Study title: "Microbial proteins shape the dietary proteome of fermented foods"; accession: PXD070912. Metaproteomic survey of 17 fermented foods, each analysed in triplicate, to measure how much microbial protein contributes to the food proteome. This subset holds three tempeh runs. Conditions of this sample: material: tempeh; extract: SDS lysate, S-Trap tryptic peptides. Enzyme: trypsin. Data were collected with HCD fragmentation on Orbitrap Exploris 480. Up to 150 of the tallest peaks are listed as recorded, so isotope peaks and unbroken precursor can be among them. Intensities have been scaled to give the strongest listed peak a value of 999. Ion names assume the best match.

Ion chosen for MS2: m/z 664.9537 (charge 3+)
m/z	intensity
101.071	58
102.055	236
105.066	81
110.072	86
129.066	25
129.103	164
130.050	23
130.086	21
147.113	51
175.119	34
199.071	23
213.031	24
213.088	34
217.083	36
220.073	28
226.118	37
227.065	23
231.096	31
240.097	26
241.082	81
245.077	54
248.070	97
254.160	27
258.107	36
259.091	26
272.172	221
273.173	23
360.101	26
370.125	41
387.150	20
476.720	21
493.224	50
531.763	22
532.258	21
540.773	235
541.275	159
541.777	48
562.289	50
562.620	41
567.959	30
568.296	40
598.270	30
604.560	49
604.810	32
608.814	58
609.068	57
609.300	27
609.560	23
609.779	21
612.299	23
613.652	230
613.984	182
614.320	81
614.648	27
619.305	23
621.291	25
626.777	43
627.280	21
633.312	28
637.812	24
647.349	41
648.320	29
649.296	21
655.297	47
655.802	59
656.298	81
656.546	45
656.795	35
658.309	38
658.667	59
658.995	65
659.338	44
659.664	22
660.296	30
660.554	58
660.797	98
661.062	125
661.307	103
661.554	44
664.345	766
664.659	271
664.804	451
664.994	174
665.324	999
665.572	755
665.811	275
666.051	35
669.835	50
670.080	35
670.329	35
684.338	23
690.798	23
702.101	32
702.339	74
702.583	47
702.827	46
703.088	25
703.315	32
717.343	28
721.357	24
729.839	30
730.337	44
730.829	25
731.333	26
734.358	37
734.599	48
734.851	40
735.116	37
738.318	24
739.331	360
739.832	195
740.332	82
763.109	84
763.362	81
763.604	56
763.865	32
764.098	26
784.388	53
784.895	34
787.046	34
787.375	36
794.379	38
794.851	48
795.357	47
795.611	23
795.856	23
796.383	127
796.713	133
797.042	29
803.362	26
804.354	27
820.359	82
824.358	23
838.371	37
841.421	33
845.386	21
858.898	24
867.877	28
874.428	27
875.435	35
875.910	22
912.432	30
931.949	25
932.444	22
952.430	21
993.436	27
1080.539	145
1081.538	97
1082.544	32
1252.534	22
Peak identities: 175.119 -> y1+, 648.320 -> y5+, 763.362 -> y6+, 993.436 -> y8+, 1252.534 -> y10+, 626.777 -> y10++, 690.798 -> y11++, 739.331 -> y12++, 803.362 -> y13++, 867.877 -> y14++, 259.091 -> b2+, 730.337 -> y12-H2O++, 730.829 -> y12-NH3++, 794.851 -> y13-NH3++, 241.082 -> b2-H2O+, 370.125 -> b3-H2O+, 102.055 -> a1+, 231.096 -> a2+, 387.150 -> int EEQ, 101.071 -> immonium Q, 627.280 -> y10++ M+1, 731.333 -> y12-NH3++ M+1, 739.832 -> y12++ M+1, 740.332 -> y12++ M+2, 795.357 -> y13-NH3++ M+1, 795.856 -> y13-NH3++ M+2
Peptide: EEEQPQC(+57.02)VETDKGC(+57.02)QR
Conf.: 99%
Next best: none close
Formula: C77H125N25O33S2
Calculated mass: 1991.8313 Da
Precursor error: +4.0 ppm
Cleavages seen: 9 of 15
Precursor neutral mass: 1991.839 Da